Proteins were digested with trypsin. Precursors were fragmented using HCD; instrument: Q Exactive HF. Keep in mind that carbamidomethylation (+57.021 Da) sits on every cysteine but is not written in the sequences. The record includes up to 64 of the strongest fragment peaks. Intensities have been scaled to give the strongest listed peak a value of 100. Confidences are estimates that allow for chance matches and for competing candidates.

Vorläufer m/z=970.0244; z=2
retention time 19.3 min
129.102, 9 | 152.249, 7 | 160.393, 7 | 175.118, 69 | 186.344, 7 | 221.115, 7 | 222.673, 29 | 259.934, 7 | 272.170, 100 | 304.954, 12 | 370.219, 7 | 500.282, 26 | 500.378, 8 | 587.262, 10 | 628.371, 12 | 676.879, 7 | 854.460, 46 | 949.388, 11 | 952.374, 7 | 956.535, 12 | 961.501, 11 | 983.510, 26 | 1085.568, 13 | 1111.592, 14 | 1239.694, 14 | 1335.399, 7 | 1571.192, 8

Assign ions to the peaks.
y1 (175.118) | y4 (500.282) | y5 (628.371) | y7 (854.460) | y8 (983.510) | y9 (1111.592) | y10 (1239.694) | y11++ (676.879) | b5 (587.262) | b8 (956.535) | b9 (1085.568) | prec-NH3++ (961.501)

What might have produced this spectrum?
VTQEEIKKEPEKPIDR, probability 99%